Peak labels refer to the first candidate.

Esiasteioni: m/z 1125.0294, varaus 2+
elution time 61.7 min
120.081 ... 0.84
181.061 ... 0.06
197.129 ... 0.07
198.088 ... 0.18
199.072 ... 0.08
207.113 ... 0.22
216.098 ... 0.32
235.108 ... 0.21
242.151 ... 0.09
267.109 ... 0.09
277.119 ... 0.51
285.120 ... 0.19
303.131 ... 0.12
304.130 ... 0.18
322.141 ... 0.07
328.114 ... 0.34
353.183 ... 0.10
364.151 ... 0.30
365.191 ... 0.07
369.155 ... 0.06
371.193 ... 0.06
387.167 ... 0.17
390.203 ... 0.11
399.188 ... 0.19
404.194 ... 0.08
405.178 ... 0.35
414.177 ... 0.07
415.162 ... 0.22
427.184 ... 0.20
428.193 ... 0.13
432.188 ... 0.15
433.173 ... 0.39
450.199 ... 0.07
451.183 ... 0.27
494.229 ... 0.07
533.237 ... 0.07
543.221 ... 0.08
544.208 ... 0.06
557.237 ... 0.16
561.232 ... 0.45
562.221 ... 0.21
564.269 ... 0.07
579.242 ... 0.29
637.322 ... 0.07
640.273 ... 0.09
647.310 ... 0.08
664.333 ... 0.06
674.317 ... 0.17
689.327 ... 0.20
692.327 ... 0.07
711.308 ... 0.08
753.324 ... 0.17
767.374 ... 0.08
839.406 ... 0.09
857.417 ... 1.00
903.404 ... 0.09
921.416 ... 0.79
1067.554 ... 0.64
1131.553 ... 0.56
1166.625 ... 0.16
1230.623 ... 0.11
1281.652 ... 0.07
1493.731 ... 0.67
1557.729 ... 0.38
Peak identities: 494.23: y4, 753.32: y6 +GW[Oxidation], 921.42: y8 +PA, 1131.55: y10 +PL, 1230.62: y11 +V, 1557.73: y14 +PDD, 216.10: b2 +QS, 303.13: b3 +S, 450.20: b4 +F, 579.24: b5 +E, 692.33: b6 +I, 689.33: y6-CH4SO, 857.42: y8-CH4SO, 903.40: y8-H2O, 1067.55: y10-CH4SO, 1166.63: y11-CH4SO, 1281.65: y12-CH4SO, 1493.73: y14-CH4SO, 198.09: b2-H2O, 199.07: b2-NH3, 285.12: b3-H2O, 432.19: b4-H2O, 433.17: b4-NH3, 561.23: b5-H2O, 562.22: b5-NH3, 674.32: b6-H2O, 664.33: a6, 197.13: int VP, 207.11: int SF-CO, 235.11: int SF, 277.12: int FE, 304.13: int SSF-H2O, 322.14: int SSF, 328.11: int PDD, 364.15: int SFE, 390.20: int FEI, 427.18: int PDDV, 428.19: int PAGW[Oxidation], 451.18: int SSFE, 557.24: int PAGW[Oxidation]E, 637.32: int PDDVPL, 120.08: Imm-F
Peptide: QSSFEIPDDVPLPAGW[Oxidation]EM[Oxidation]AK
How sure: moderate, 75%
Measured neutral mass: 2248.044 Da

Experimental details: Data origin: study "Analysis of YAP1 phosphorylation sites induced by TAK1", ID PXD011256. Sample species: Homo sapiens. Anti-Flag immunoprecipitation of YAP from transfected HEK293T cells, trypsin digestion 16 h, C18 ZipTip desalting; nano-LC (Easy nLC, 12 cm C18 1.9 µm column) on LTQ Orbitrap Elite; label-free phosphosite quantitation by extracted ion chromatograms. Recorded for this sample: strain: HEK293T; material: cells; genotype: Flag-YAP with HA-TAK1 overexpression; extract: anti-Flag immunoprecipitate (YAP). Protease for the digest: trypsin. Instrument used: LTQ Orbitrap Elite. Fragmentation used: HCD.